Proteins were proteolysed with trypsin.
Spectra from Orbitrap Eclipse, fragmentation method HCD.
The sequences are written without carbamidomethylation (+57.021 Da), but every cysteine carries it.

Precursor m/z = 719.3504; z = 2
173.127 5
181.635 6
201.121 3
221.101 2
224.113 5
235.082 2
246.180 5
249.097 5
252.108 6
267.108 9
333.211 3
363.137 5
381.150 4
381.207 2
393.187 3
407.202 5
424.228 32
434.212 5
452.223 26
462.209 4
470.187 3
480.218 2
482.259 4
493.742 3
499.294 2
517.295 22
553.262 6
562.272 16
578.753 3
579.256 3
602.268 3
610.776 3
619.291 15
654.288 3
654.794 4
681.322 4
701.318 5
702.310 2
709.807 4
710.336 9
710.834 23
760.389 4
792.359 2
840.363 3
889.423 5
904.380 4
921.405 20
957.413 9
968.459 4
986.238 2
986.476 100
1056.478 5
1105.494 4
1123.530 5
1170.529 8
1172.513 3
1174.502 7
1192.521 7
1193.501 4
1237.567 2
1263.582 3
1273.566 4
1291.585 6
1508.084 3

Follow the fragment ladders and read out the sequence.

Precursor m/z 719.3504, charge 2+, neutral mass 1436.686 Da.

y series, reading in from the C-terminus, initial value water plus a proton (19.018):
y2 246.180: +227.162 = a gap, perhaps K + V
y3 333.211: +87.031 = S
y5 517.295: +184.084 = a gap, perhaps P + S
y7 760.389: +243.094 = a gap, perhaps D + Q, or E + N, or G + W
y8 889.423: +129.034 = E
y9 986.476: +97.053 = P
y10 1123.530: +137.054 = H
y11 1237.567: +114.037 = N
From the last y ion to the whole peptide (MH+): 200.13 = a gap, perhaps L/I + S, or T + V

Beginning at a proton (1.007), read the b ions from the N-terminus:
b2 201.121: +200.114 = a gap, perhaps L/I + S, or T + V
b4 452.223: +251.102 = a gap, perhaps H + N
b 792.359: +340.136 = a stretch of undetermined residues
b 921.405: +129.046 = E
b 1105.494: +184.089 = a gap, perhaps P + S
b 1192.521: +87.027 = S
b 1291.585: +99.064 = V
Last b ion to MH+ minus water: 128.10 = K

Joining the ladders at b 792.359 and y 760.389: 114.05 = N

Together the steps give <gap 200.114>NHPENE<gap 184.089>SVK, with each open stretch written as its mass.

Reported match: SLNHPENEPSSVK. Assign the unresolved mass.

The gap of 200.114 is SL, calculated 200.116.
The gap of 184.089 is PS, calculated 184.085.
Its calculated mass is 1436.690 Da, and the precursor gives 1436.686.

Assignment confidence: secure
What each peak is:
246.180	y2
333.211	y3
517.295	y5
760.389	y7
889.423	y8
986.476	y9
493.742	y9^2+
1123.530	y10
562.272	y10^2+
1237.567	y11
619.291	y11^2+
201.121	b2
452.223	b4
792.359	b7
921.405	b8
1105.494	b10
1192.521	b11
1291.585	b12
968.459	y9-H2O
553.262	y10-H2O^2+
610.776	y11-NH3^2+
434.212	b4-H2O
904.380	b8-NH3
1174.502	b11-H2O
1273.566	b12-H2O
173.127	a2
424.228	a4
710.336	p-H2O^2+
710.834	p-NH3^2+
224.113	int(NH-CO)
252.108	int(NH)
470.187	int(PENE)